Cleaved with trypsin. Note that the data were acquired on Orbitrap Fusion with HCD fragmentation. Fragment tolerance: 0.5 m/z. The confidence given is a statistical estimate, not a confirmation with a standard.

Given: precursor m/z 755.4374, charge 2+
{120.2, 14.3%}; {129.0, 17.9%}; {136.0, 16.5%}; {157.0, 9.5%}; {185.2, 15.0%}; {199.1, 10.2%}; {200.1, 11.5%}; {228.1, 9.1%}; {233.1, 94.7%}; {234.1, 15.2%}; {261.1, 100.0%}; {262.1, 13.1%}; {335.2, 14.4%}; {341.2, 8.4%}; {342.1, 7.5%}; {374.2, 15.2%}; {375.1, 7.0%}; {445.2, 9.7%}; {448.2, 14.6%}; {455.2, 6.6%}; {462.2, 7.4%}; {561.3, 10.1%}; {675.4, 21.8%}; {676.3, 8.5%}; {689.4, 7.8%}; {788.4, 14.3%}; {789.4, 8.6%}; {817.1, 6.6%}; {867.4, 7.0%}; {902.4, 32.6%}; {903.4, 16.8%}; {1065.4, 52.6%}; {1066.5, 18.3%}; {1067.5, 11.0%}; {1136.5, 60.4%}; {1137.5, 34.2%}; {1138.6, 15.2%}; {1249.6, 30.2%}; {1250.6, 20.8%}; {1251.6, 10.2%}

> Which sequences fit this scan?
FLIAYNINLLSTK (prob. 99%)

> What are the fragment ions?
| m/z | ion |
|---|---|
| 129.0 | y1-H2O |
| 136.0 | Y immonium |
| 233.1 | a2 |
| 261.1 | b2 |
| 335.2 | y3 |
| 374.2 | b3 |
| 445.2 | b4 |
| 448.2 | y4 |
| 561.3 | y5 |
| 675.4 | y6 |
| 676.3 | y6 13C |
| 788.4 | y7 |
| 789.4 | y7 13C |
| 902.4 | y8 |
| 903.4 | y8 13C |
| 1065.4 | y9 |
| 1066.5 | y9 13C |
| 1136.5 | y10 |
| 1137.5 | y10 13C |
| 1249.6 | y11 |
| 1250.6 | y11 13C |